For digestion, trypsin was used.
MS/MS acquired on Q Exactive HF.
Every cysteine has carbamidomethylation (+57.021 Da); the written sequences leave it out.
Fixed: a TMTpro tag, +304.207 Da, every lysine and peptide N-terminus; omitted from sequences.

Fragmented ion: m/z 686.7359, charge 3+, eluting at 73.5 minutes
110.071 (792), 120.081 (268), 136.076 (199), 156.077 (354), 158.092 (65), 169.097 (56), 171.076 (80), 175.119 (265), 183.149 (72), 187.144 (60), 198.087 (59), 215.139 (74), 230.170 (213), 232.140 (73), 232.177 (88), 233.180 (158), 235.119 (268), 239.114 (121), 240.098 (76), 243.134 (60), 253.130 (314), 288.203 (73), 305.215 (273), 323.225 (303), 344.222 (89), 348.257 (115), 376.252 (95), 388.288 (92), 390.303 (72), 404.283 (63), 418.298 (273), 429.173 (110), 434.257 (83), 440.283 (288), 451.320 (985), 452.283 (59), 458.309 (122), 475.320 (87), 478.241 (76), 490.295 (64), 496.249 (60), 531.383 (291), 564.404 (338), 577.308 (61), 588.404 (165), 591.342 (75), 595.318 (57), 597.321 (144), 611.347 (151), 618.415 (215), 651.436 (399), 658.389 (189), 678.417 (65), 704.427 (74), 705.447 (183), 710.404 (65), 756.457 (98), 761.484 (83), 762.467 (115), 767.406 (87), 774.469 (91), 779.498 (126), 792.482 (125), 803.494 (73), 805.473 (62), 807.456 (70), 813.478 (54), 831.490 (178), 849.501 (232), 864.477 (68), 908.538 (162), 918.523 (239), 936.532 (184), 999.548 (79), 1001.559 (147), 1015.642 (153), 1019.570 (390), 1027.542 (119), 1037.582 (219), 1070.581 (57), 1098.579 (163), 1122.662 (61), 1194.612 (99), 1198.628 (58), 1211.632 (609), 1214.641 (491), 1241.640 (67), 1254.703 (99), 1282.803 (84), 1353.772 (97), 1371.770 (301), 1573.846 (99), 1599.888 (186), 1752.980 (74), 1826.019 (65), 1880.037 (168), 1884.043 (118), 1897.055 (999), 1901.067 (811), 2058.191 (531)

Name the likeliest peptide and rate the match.
LLSSSGSTLEQSIK
Probability: 0.99

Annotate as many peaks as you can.
305.22 -> cleaved tag | 390.30 -> a1 | 418.30 -> b1 | 451.32 -> y1 | 531.38 -> b2 | 564.40 -> y2 | 618.42 -> b3 | 651.44 -> y3 | 705.45 -> b4 | 761.48 -> y4-H2O | 762.47 -> y4-NH3 | 774.47 -> b5-H2O | 779.50 -> y4 | 792.48 -> b5 | 831.49 -> b6-H2O | 849.50 -> b6 | 908.54 -> y5 | 918.52 -> b7-H2O | 936.53 -> b7 | 1019.57 -> b8-H2O | 1037.58 -> b8 | 1122.66 -> y7 | 2058.19 -> precursor

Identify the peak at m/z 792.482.
What appears at m/z 792.482 is b5, namely the first 5 residues (LLSSS), charge 1+.

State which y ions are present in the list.
y1, y2, y3, y4, y5 and y7.